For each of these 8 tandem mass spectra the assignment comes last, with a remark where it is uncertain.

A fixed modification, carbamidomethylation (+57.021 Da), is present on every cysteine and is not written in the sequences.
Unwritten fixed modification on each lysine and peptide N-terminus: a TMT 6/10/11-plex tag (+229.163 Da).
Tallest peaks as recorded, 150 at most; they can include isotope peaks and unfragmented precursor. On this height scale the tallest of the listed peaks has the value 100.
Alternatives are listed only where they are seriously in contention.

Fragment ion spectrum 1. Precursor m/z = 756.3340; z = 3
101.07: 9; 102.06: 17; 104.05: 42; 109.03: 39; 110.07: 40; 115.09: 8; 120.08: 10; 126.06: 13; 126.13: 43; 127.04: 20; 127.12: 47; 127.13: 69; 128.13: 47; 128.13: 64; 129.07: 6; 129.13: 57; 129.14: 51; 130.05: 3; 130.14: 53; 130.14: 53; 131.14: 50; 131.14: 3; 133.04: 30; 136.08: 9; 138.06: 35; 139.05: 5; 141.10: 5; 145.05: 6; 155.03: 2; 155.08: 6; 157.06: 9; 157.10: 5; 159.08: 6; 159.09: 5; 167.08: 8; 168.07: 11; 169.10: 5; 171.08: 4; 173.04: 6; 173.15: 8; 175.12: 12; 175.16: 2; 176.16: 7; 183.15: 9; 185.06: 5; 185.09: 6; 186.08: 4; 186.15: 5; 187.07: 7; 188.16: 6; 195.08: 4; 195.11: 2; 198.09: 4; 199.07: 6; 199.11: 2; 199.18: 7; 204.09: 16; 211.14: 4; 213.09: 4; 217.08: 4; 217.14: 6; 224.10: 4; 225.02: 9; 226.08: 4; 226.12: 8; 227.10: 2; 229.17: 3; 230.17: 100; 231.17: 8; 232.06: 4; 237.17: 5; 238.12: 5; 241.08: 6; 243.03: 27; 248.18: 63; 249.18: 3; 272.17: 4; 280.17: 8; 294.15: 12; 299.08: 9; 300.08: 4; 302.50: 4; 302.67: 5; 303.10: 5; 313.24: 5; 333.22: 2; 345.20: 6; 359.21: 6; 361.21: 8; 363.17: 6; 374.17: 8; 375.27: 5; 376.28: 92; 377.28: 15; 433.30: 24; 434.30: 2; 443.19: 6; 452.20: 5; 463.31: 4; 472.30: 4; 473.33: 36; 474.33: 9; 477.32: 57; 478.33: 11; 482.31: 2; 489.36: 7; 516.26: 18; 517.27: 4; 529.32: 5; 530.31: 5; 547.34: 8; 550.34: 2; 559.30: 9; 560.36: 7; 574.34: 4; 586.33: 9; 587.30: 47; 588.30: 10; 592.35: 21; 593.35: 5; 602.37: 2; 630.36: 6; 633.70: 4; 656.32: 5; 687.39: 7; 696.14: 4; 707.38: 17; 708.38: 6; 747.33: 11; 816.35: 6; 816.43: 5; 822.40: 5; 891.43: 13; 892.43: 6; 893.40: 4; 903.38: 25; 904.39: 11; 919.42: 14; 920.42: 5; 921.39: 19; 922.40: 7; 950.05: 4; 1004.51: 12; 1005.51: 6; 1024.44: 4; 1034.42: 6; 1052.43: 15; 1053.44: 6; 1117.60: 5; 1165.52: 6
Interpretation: DNGACSSMLIS[Phospho]DDDTK
Estimated confidence: 99%
Peak assignments: 104.05 [immonium M] | 126.13 [reporter] | 127.12 [reporter] | 127.13 [reporter] | 128.13 [reporter] | 128.13 [reporter] | 129.13 [reporter] | 129.14 [reporter] | 130.14 [reporter] | 130.14 [reporter] | 131.14 [reporter] | 131.14 [reporter] | 133.04 [immonium C(cam)] | 230.17 [intact tag] | 231.17 [intact tag M+1] | 345.20 [b1] | 376.28 [y1] | 377.28 [y1 M+1] | 477.32 [y2] | 478.33 [y2 M+1] | 516.26 [b3] | 517.27 [b3 M+1] | 559.30 [y8-H3PO4²⁺] | 574.34 [y3-H2O] | 587.30 [b4] | 588.30 [b4 M+1] | 592.35 [y3] | 593.35 [y3 M+1] | 707.38 [y4] | 708.38 [y4 M+1] | 747.33 [b5] | 816.35 [b6-H2O] | 822.40 [y5] | 891.43 [y6-H3PO4] | 892.43 [y6-H3PO4 M+1] | 893.40 [a7] | 903.38 [b7-H2O] | 904.39 [b7-H2O M+1] | 921.39 [b7] | 922.40 [b7 M+1] | 1004.51 [y7-H3PO4] | 1005.51 [y7-H3PO4 M+1] | 1024.44 [a8] | 1034.42 [b8-H2O] | 1052.43 [b8] | 1053.44 [b8 M+1] | 1117.60 [y8-H3PO4] | 1165.52 [b9]

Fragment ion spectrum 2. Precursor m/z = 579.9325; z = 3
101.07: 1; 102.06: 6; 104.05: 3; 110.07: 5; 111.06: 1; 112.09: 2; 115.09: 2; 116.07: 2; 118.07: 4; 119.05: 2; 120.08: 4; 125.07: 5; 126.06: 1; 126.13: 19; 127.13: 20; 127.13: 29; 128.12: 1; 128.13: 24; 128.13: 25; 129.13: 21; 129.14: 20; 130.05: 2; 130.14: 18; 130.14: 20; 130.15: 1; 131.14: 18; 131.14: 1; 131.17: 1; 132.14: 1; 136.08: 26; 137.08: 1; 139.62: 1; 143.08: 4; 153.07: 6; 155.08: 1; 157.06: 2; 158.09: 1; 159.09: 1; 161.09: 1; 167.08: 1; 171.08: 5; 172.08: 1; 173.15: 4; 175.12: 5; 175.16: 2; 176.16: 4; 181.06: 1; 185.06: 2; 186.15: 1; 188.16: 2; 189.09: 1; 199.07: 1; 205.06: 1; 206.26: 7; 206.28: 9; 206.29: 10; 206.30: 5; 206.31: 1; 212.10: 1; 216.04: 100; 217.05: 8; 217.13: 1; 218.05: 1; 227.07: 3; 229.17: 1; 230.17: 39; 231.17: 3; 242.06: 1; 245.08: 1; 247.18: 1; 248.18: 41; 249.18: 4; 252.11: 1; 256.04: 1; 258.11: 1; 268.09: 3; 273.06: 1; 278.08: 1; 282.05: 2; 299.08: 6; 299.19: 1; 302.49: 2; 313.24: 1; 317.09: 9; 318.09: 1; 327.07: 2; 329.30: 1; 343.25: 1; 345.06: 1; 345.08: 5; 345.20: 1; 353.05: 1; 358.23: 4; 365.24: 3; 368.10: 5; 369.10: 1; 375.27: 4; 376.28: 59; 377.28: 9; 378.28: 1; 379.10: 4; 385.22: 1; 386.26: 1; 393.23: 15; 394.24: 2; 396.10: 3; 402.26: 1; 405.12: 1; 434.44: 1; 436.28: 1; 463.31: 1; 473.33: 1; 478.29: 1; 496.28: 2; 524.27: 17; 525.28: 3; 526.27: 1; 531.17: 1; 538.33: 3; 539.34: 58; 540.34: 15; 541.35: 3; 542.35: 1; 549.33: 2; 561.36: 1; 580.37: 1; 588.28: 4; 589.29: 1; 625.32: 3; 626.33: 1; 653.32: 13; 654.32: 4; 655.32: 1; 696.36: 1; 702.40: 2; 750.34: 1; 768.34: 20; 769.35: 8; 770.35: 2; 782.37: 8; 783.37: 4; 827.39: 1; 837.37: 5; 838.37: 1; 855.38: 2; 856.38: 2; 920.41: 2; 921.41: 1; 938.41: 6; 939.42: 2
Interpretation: YMEDST[Phospho]YYK
Estimated confidence: 40%
Other possibilities: YMEDSTY[Phospho]YK [35%]; YMEDS[Phospho]TYYK [25%]
Peak assignments for the leading candidate: 102.06 [immonium E] | 104.05 [immonium M] | 126.13 [reporter] | 127.13 [reporter] | 127.13 [reporter] | 128.12 [reporter] | 128.13 [reporter] | 128.13 [reporter] | 129.13 [reporter] | 129.14 [reporter] | 130.14 [reporter] | 130.14 [reporter] | 130.15 [reporter] | 131.14 [reporter] | 131.14 [reporter] | 132.14 [reporter M+1] | 136.08 [immonium Y] | 137.08 [immonium Y M+1] | 230.17 [intact tag] | 231.17 [intact tag M+1] | 365.24 [a1] | 376.28 [y1] | 377.28 [y1 M+1] | 378.28 [y1 M+2] | 393.23 [b1] | 394.24 [b1 M+1] | 496.28 [a2] | 524.27 [b2] | 525.28 [b2 M+1] | 526.27 [b2 M+2] | 539.34 [y2] | 540.34 [y2 M+1] | 541.35 [y2 M+2] | 542.35 [y2 M+3] | 625.32 [a3] | 626.33 [a3 M+1] | 653.32 [b3] | 654.32 [b3 M+1] | 655.32 [b3 M+2] | 702.40 [y3] | 750.34 [b4-H2O] | 768.34 [b4] | 769.35 [b4 M+1] | 770.35 [b4 M+2] | 827.39 [a5] | 837.37 [b5-H2O] | 838.37 [b5-H2O M+1] | 855.38 [b5] | 856.38 [b5 M+1] | 938.41 [b6-H3PO4] | 939.42 [b6-H3PO4 M+1]

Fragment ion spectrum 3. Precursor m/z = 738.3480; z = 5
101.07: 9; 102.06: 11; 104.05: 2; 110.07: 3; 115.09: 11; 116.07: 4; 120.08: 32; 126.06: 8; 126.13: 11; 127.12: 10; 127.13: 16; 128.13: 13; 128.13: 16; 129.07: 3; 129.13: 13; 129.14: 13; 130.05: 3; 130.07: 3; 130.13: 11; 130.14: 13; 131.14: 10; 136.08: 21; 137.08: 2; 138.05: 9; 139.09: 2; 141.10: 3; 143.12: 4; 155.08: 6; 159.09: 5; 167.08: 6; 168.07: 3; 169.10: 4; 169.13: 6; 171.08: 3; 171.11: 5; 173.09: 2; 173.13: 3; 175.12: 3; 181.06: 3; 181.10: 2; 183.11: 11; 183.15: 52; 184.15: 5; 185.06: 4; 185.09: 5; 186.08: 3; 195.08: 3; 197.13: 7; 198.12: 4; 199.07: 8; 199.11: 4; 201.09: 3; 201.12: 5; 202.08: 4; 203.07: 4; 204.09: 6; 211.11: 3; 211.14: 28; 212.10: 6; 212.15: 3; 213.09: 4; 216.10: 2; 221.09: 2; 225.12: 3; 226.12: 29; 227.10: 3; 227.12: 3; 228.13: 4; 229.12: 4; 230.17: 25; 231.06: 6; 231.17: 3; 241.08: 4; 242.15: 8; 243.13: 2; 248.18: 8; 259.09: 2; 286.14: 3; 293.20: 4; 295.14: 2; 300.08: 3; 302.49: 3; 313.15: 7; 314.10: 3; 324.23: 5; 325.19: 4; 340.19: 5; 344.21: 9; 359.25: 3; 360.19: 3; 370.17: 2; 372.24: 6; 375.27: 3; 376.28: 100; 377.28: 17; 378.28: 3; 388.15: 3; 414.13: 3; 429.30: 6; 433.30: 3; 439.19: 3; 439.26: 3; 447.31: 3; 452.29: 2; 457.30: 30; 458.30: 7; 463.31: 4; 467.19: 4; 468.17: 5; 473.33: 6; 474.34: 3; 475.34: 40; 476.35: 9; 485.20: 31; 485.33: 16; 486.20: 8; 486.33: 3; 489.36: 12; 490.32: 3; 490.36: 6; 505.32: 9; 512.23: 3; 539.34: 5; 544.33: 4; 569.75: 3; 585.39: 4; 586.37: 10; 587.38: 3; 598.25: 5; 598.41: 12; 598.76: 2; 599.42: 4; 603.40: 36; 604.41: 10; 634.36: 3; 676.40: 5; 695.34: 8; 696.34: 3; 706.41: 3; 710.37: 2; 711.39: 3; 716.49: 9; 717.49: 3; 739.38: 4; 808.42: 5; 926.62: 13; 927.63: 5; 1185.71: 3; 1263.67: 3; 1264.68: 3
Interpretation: not identified

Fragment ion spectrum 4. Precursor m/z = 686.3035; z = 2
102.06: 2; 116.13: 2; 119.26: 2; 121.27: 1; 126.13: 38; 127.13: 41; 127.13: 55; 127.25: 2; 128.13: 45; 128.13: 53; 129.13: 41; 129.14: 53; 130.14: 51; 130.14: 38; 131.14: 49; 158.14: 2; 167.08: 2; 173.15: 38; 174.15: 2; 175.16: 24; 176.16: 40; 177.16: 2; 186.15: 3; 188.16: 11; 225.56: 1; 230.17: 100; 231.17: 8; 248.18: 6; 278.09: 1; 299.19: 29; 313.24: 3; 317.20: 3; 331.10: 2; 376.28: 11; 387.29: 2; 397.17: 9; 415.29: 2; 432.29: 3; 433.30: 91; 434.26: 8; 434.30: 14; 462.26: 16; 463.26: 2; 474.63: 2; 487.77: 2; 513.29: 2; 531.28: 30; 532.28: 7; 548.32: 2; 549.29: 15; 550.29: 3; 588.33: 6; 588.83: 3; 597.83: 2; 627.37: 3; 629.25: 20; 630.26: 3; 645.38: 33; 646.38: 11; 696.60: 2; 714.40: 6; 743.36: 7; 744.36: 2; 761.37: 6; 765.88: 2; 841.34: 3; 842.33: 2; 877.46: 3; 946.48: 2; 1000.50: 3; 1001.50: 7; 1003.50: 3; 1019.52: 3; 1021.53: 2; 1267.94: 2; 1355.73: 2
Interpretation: S[Phospho]YS[Phospho]PDGK
Estimated confidence: 99%
Peak assignments: 126.13 [reporter] | 127.13 [reporter] | 127.13 [reporter] | 128.13 [reporter] | 128.13 [reporter] | 129.13 [reporter] | 129.14 [reporter] | 130.14 [reporter] | 130.14 [reporter] | 131.14 [reporter] | 230.17 [intact tag] | 231.17 [intact tag M+1] | 376.28 [y1] | 397.17 [b1] | 415.29 [y2-H2O] | 433.30 [y2] | 434.30 [y2 M+1] | 462.26 [b2-H3PO4] | 463.26 [b2-H3PO4 M+1] | 548.32 [y3] | 627.37 [y4-H2O] | 629.25 [b3-H3PO4] | 630.26 [b3-H3PO4 M+1] | 645.38 [y4] | 646.38 [y4 M+1] | 714.40 [y5-H3PO4] | 841.34 [b5-H3PO4] | 842.33 [b5-H3PO4 M+1] | 877.46 [y6-H3PO4]

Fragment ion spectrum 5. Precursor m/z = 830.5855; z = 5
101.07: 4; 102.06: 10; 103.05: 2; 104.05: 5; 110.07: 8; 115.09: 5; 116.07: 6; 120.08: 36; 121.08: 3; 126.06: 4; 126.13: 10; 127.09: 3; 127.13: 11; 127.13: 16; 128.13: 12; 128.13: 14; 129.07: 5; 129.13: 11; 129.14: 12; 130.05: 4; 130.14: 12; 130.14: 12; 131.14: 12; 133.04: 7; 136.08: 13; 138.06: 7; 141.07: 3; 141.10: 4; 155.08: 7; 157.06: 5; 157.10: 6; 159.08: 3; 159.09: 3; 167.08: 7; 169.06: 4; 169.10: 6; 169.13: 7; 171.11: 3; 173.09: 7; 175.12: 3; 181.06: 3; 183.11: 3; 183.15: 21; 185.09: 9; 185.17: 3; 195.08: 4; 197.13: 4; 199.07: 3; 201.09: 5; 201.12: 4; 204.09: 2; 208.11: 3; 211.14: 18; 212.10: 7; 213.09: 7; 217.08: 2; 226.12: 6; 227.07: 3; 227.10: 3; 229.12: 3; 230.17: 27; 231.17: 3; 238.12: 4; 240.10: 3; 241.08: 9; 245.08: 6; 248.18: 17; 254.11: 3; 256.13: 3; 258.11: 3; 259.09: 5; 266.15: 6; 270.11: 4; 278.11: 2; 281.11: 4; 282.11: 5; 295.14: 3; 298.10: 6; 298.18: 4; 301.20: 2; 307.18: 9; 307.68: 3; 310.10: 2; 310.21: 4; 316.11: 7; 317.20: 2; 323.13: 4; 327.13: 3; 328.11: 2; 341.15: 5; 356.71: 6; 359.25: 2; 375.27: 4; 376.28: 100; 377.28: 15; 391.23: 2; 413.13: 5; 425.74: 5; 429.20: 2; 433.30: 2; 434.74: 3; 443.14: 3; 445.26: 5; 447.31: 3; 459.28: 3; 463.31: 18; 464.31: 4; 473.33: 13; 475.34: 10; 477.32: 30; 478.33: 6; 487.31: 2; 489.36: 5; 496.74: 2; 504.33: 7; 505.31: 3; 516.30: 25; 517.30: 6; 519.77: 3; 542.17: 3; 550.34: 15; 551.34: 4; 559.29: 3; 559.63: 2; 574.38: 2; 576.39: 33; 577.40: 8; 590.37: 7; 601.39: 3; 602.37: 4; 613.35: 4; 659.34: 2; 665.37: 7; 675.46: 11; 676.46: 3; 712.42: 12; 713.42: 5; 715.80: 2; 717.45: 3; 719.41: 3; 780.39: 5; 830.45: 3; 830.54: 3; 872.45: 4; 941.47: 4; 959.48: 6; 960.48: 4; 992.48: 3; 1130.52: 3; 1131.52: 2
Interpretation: unidentified

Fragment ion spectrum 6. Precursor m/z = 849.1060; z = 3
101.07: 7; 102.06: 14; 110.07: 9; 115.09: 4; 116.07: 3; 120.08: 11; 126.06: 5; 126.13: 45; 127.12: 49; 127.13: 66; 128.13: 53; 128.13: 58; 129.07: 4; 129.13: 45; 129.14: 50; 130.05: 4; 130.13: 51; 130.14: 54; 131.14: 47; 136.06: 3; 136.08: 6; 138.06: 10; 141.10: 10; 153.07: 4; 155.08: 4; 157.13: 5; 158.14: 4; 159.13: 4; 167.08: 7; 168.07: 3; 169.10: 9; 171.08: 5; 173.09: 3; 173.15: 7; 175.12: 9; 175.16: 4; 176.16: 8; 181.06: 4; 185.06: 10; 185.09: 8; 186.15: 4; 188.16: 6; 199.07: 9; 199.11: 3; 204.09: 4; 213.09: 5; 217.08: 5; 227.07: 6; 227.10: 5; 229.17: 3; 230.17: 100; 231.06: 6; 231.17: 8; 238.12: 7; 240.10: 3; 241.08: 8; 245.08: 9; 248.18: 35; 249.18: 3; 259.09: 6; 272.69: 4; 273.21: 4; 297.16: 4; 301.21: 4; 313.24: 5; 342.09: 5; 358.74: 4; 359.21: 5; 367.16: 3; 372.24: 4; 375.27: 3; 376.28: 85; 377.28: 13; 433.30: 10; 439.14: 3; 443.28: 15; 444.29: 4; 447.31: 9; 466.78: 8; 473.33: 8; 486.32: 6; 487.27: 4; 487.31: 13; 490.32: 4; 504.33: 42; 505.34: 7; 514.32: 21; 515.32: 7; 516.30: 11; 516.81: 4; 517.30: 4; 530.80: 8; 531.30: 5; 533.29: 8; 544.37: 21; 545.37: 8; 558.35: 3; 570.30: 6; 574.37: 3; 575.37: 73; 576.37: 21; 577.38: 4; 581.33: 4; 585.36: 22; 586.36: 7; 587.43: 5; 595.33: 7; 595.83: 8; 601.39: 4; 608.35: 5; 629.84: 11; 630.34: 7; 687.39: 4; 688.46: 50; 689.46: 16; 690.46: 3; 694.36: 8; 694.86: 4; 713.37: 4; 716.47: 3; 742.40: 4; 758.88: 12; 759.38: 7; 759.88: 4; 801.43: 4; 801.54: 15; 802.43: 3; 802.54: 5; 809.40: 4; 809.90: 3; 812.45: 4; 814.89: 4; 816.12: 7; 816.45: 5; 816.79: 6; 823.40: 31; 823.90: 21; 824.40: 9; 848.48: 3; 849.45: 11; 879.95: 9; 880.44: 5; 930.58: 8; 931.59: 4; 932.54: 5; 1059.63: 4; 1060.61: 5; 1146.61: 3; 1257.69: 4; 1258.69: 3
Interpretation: KESEQES[Phospho]EEEILAQK at M+1
Estimated confidence: 99%
Peak assignments: 101.07 [immonium Q] | 102.06 [immonium E] | 126.13 [reporter] | 127.12 [reporter] | 127.13 [reporter] | 128.13 [reporter] | 128.13 [reporter] | 129.13 [reporter] | 129.14 [reporter] | 130.13 [reporter] | 130.14 [reporter] | 131.14 [reporter] | 230.17 [intact tag] | 231.17 [intact tag M+1] | 358.74 [b2²⁺] | 376.28 [y1] | 377.28 [y1 M+1] | 466.78 [b4²⁺] | 486.32 [y2-H2O] | 487.31 [y2-NH3] | 504.33 [y2] | 505.34 [y2 M+1] | 530.80 [b5²⁺] | 531.30 [b5²⁺ M+1] | 558.35 [y3-NH3] | 575.37 [y3] | 576.37 [y3 M+1] | 577.38 [y3 M+2] | 587.43 [b1] | 595.33 [b6²⁺] | 595.83 [b6²⁺ M+1] | 629.84 [b7-H3PO4²⁺] | 630.34 [b7-H3PO4²⁺ M+1] | 688.46 [y4] | 689.46 [y4 M+1] | 690.46 [y4 M+2] | 694.36 [b8-H3PO4²⁺] | 694.86 [b8-H3PO4²⁺ M+1] | 716.47 [b2] | 758.88 [b9-H3PO4²⁺] | 759.38 [b9-H3PO4²⁺ M+1] | 759.88 [b9-H3PO4²⁺ M+2] | 801.54 [y5] | 802.54 [y5 M+1] | 816.12 [precursor-H3PO4³⁺] | 816.45 [precursor-H3PO4³⁺ M+1] | 816.79 [precursor-H3PO4³⁺ M+2] | 823.40 [b10-H3PO4²⁺] | 823.90 [b10-H3PO4²⁺ M+1] | 824.40 [b10-H3PO4²⁺ M+2] | 879.95 [b11-H3PO4²⁺] | 880.44 [b11-H3PO4²⁺ M+1] | 930.58 [y6] | 931.59 [y6 M+1] | 932.54 [b4] | 1059.63 [y7] | 1060.61 [b5] | 1257.69 [y9-H3PO4] | 1258.69 [y9-H3PO4 M+1]

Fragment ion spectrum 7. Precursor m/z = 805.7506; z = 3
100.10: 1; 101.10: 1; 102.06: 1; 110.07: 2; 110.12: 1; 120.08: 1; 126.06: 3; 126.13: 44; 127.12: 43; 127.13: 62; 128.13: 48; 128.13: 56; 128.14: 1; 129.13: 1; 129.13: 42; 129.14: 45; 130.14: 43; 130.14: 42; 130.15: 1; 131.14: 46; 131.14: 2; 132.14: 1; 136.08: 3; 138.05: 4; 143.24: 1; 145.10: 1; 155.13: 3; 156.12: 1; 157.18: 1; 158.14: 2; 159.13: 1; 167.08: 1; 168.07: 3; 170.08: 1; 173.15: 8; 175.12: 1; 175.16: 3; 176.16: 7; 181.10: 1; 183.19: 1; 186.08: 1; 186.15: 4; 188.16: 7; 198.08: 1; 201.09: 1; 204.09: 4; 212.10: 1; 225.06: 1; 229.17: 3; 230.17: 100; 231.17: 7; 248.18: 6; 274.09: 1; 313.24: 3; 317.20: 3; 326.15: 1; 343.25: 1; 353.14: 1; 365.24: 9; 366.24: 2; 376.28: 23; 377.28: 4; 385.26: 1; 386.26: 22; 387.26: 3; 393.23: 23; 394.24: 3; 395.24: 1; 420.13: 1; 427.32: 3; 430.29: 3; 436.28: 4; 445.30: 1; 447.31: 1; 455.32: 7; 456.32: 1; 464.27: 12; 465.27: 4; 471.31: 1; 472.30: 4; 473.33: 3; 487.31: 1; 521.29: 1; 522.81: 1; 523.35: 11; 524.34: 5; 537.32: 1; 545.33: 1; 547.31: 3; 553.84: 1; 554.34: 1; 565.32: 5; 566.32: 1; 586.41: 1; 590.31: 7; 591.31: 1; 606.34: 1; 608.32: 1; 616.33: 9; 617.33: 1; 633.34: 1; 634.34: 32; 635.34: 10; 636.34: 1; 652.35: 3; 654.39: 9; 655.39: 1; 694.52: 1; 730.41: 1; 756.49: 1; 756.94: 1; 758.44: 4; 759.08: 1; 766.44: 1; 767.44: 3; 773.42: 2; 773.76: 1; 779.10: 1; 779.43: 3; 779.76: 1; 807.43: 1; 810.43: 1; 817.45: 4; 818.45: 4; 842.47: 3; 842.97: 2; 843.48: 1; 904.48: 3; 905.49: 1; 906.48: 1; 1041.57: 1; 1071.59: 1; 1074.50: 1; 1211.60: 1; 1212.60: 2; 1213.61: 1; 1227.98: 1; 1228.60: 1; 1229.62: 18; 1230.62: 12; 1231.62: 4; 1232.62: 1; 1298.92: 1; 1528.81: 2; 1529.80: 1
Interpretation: YATS[Phospho]PKPNNSYMFK
Estimated confidence: 95%
Peak assignments: 120.08 [immonium F] | 126.13 [reporter] | 127.12 [reporter] | 127.13 [reporter] | 128.13 [reporter] | 128.13 [reporter] | 128.14 [reporter] | 129.13 [reporter] | 129.13 [reporter] | 129.14 [reporter] | 130.14 [reporter] | 130.14 [reporter] | 130.15 [reporter] | 131.14 [reporter] | 131.14 [reporter] | 132.14 [reporter M+1] | 136.08 [immonium Y] | 230.17 [intact tag] | 231.17 [intact tag M+1] | 326.15 [internal-PNN] | 365.24 [a1] | 366.24 [a1 M+1] | 376.28 [y1] | 377.28 [y1 M+1] | 393.23 [b1] | 394.24 [b1 M+1] | 395.24 [b1 M+2] | 436.28 [a2] | 464.27 [b2] | 465.27 [b2 M+1] | 523.35 [y2] | 524.34 [y2 M+1] | 537.32 [a3] | 547.31 [b3-H2O] | 565.32 [b3] | 566.32 [b3 M+1] | 633.34 [b7-H2O²⁺] | 634.34 [b4-H3PO4] | 635.34 [b4-H3PO4 M+1] | 636.34 [b4-H3PO4 M+2] | 654.39 [y3] | 655.39 [y3 M+1] | 817.45 [y4] | 818.45 [y4 M+1] | 842.47 [y10²⁺] | 842.97 [y10²⁺ M+1] | 843.48 [y10²⁺ M+2] | 904.48 [y5] | 905.49 [y5 M+1] | 906.48 [y5 M+2] | 1211.60 [y8-H2O] | 1212.60 [y8-NH3] | 1213.61 [y8-NH3 M+1] | 1229.62 [y8] | 1230.62 [y8 M+1] | 1231.62 [y8 M+2] | 1232.62 [y8 M+3]

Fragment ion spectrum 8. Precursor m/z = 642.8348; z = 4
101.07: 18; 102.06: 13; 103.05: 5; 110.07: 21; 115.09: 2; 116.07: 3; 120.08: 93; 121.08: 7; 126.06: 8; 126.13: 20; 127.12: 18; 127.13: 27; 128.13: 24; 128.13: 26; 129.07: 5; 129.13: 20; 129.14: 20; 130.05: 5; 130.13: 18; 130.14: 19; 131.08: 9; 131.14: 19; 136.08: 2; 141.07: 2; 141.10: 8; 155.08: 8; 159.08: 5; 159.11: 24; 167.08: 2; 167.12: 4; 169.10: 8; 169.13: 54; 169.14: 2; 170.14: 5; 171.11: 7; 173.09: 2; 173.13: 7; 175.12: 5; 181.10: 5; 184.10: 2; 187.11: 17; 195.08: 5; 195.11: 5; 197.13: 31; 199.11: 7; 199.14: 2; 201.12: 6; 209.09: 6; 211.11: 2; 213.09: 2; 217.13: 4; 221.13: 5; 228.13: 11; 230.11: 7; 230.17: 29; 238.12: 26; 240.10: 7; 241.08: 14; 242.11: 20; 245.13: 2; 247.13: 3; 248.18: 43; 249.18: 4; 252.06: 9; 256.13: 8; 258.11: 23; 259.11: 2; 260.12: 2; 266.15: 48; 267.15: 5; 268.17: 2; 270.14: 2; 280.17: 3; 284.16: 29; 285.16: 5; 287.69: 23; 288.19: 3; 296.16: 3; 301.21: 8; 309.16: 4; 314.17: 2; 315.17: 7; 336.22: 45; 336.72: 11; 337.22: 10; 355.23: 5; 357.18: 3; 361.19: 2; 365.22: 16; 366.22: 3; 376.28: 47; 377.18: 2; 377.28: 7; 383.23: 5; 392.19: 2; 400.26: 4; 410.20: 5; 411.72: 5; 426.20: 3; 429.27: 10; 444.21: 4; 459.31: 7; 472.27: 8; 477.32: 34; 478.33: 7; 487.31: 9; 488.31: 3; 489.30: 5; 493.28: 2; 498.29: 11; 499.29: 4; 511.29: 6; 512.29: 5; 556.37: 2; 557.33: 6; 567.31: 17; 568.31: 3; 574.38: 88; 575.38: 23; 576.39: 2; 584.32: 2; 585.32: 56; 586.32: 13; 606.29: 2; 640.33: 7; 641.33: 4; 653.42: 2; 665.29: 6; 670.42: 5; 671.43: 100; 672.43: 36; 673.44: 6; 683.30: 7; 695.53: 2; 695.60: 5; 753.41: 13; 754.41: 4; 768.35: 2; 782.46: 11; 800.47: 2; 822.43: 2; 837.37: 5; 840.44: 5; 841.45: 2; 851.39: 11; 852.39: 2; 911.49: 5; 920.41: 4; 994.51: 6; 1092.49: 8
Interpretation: not identified

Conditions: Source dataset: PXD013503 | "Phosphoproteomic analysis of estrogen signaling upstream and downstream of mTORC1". Material from Homo sapiens was analysed. Data acquired on Q Exactive.